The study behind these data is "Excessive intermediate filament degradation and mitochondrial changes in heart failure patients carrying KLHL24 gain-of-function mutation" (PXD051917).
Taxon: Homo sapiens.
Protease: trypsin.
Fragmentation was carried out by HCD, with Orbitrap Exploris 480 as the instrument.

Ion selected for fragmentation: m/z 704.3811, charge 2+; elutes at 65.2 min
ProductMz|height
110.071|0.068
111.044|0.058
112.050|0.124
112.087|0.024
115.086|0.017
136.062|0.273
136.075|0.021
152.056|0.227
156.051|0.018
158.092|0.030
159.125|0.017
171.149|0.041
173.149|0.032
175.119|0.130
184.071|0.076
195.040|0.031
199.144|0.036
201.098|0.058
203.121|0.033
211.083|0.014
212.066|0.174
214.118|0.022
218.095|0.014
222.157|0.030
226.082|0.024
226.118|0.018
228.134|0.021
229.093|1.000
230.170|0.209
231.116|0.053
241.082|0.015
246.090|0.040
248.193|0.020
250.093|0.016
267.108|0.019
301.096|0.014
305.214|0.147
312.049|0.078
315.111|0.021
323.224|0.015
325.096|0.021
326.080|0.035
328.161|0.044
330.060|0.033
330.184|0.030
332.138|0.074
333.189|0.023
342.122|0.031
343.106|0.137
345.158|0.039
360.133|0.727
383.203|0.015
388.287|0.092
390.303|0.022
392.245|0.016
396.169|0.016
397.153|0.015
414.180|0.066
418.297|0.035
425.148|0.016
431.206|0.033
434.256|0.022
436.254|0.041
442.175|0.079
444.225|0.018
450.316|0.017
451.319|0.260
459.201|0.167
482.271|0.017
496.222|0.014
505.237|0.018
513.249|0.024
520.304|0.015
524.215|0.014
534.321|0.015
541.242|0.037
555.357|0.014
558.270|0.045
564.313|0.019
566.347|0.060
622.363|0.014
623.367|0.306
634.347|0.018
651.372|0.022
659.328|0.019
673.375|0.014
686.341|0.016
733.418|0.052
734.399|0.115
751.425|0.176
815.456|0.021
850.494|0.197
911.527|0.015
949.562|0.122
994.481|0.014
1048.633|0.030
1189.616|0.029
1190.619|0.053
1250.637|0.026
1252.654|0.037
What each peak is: {"171.149": "VV-CO internal", "199.144": "VV internal", "201.098": "a_2", "203.121": "MV-CO internal", "211.083": "b_2-H2O", "212.066": "b_2-NH3", "218.095": "NM-CO internal", "228.134": "VQ internal", "229.093": "b_2", "231.116": "MV internal", "246.090": "NM internal", "305.214": "intact tag", "330.184": "MVV internal", "332.138": "a_3", "342.122": "b_3-H2O", "343.106": "b_3-NH3", "345.158": "NMV internal", "360.133": "b_3", "431.206": "a_4", "442.175": "b_4-NH3", "444.225": "NMVV internal", "451.319": "y_1", "459.201": "b_4", "541.242": "b_5-NH3", "558.270": "b_5", "566.347": "y_2", "623.367": "y_3", "733.418": "y_4-H2O", "734.399": "y_4-NH3", "751.425": "y_4", "850.494": "y_5", "949.562": "y_6", "1048.633": "y_7"}
Possible peptides: {"NNMVVVQGDK[+304.2071]": 0.99}
Elemental formula: C53[13C]7H103N15[15N]2O19S; Monoisotopic mass: 1406.7512 Da; Mass error: -2.6 ppm